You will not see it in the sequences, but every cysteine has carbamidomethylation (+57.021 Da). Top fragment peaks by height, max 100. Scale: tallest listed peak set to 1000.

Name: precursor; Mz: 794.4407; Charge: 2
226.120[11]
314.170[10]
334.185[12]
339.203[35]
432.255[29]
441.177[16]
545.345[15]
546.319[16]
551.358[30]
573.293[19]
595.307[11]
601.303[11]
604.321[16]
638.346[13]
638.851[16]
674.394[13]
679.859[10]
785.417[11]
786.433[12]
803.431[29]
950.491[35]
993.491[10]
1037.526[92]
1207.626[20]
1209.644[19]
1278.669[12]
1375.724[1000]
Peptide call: LVPAGLSFEEISIGR
How sure: near certain
PTMs: none
Elemental formula: C72H118N18O22
Theoretical neutral mass: 1586.8668 Da
Explained intensity: 90%
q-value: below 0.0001
Protein match: ElaA protein (SAMN05444388_104287, A0A1M5MTH6)
Fragment matches:
432.255 y4
545.345 y5 +I
674.394 y6 +E
803.431 y7 +E
950.491 y8 +F
1037.526 y9 +S
1207.626 y11 +GL
604.321 y11 2+
1278.669 y12 +A
1375.724 y13 +P
551.358 b6
785.417 y7-H2O
595.307 y11-H2O 2+
679.859 y13-NH3 2+
226.120 internal PAG
339.203 internal PAGL

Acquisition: Organism of origin: Flavobacterium johnsoniae. Experimental condition: medium: CYE medium. The proteins had been digested by trypsin. Mass spectrometer used: timsTOF Pro.